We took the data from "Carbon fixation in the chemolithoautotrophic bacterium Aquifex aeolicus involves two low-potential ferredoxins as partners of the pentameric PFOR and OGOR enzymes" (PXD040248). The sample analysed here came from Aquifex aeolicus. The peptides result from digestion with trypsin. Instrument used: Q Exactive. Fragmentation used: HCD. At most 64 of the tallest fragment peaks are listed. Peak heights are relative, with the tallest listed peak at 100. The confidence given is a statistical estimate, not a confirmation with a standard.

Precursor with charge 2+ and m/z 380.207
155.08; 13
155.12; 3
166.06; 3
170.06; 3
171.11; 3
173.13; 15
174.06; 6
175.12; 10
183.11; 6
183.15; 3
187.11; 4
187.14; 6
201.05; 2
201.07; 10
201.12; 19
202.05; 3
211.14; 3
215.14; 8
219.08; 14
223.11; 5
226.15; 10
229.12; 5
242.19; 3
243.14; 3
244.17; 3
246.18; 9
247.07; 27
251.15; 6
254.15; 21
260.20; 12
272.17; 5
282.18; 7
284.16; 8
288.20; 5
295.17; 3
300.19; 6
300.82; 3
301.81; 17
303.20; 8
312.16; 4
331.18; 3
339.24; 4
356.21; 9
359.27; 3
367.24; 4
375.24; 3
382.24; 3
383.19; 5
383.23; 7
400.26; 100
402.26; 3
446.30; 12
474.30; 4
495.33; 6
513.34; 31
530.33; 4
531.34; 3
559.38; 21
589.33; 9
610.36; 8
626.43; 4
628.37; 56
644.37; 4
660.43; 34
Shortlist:
- MDLPGVK 99%
Modified residues: none
Monoisotopic mass: 758.3997 Da
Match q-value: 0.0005
Species: Aquifex aeolicus
Order taken from the database: V6-K7
Ion assignments:
mz,ion
400.26,y4+
628.37,y6+
513.34,y5+
247.07,b2+
254.15,int(PGV)
219.08,a2+
155.08,int(PG)
246.18,y2+
610.36,y6-H2O+
303.20,y3+
383.23,y4-NH3+
229.12,int(DL)
367.24,int(LPGV)
183.15,int(LP-CO)
211.14,int(LP)
382.24,y4-H2O+
Looks chimeric with: VTLSVIK (2+), giving b2+ 201.12, y2+ 260.20, y3+ 359.27, y4+ 446.30, y5+ 559.38, y6+ 660.43